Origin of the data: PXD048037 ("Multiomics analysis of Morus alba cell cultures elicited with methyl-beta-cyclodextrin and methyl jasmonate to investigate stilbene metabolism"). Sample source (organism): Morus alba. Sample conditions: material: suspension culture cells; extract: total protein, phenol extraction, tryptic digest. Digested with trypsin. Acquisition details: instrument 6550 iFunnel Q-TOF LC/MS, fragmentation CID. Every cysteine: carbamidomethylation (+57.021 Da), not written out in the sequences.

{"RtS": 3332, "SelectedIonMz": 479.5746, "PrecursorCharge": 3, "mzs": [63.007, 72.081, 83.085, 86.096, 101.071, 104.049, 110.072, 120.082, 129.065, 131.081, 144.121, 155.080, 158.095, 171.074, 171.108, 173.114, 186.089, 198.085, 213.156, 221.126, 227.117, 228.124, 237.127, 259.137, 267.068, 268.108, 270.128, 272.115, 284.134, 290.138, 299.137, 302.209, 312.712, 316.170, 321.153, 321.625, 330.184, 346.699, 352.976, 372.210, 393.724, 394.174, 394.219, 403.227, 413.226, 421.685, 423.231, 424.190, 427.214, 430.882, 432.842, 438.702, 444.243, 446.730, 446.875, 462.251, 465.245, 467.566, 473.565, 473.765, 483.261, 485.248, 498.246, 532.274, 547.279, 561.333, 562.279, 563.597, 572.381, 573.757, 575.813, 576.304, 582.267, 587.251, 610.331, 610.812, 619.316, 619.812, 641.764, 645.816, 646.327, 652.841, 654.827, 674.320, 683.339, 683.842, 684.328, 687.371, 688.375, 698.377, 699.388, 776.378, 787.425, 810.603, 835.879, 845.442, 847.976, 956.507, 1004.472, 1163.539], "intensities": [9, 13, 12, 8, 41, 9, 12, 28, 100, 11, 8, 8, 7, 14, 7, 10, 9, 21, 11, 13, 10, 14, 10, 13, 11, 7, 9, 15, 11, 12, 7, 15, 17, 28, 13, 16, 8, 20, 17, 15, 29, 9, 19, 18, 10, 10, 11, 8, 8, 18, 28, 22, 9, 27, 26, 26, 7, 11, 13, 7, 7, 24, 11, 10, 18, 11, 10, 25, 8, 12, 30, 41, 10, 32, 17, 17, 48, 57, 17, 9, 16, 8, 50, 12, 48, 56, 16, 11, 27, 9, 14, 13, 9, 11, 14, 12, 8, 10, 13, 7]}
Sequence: AGASGFTFHVEVSK
Assignment confidence: 0.99
Modified residues: none | Precursor error: -5.3 ppm | Bonds covered: 9 of 13 | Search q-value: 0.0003
Interpreted peaks: 462.251: y4, 561.333: y5, 698.377: y6, 845.442: y7, 423.231: y7(2+), 547.279: y9(2+), 619.316: y11(2+), 654.827: y12(2+), 683.339: y13(2+), 129.065: b2, 438.702: b9(2+), 645.816: b13(2+), 444.243: y4-H2O, 465.245: y8-NH3(2+), 610.812: y11-NH3(2+), 646.327: y12-NH3(2+), 101.071: a2, 473.565: prec-H2O(3+), 485.248: int(TFHV), 72.081: imm(V), 110.072: imm(H), 120.082: imm(F), 619.812: y11(2+) isotope, 683.842: y13(2+) isotope